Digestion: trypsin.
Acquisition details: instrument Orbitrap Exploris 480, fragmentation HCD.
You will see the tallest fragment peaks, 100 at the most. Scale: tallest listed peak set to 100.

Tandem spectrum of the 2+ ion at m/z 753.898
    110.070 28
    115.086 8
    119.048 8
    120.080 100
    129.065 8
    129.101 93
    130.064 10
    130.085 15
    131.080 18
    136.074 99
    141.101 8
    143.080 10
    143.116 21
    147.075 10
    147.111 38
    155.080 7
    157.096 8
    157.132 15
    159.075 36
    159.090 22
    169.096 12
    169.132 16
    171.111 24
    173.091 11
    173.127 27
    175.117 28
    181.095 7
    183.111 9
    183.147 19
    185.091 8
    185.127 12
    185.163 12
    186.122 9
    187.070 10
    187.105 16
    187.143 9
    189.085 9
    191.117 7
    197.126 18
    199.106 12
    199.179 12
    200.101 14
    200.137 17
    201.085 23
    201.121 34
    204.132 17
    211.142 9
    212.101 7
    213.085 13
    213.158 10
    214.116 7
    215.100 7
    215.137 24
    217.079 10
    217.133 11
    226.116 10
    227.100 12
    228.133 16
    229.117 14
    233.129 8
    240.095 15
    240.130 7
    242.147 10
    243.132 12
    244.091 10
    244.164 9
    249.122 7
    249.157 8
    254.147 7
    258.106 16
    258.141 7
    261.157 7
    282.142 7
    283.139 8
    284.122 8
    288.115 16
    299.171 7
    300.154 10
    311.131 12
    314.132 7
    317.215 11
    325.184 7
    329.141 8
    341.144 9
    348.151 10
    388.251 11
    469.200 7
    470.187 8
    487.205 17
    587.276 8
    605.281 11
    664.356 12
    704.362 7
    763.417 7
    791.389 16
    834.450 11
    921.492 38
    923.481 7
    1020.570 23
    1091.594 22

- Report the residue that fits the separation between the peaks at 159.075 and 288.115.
  The gap comes to 129.040. The residue that fits is glutamate (E), residue mass 129.043.

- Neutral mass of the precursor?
  1505.781 Da; that is (m/z − 1.00728) times 2.

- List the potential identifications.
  {"SAEQAVSAVFEALGK": "90%"}

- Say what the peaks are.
  147.111  y1+ +K
204.132  y2+ +G
317.215  y3+ +L
388.251  y4+ +A
664.356  y6+ +FE
763.417  y7+ +V
834.450  y8+ +A
921.492  y9+ +S
1020.570  y10+ +V
1091.594  y11+ +A
159.075  b2+ +SA
288.115  b3+ +E
487.205  b5+ +QA
129.101  y1-H2O+
130.085  y1-NH3+
186.122  y2-H2O+
187.105  y2-NH3+
469.200  b5-H2O+
470.187  b5-NH3+
131.080  a2+
240.130  int. AVS-H2O
242.147  int. ALG
258.141  int. AVS
311.131  int. AEQ-H2O
329.141  int. AEQ
348.151  int. FEA
120.080  imm F

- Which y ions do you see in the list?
  y1, y2, y3, y4, y6, y7, y8, y9, y10 and y11.

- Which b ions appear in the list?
  b2, b3 and b5.

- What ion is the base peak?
  Assignment for m/z 120.080: imm F, i.e. the immonium ion of phenylalanine.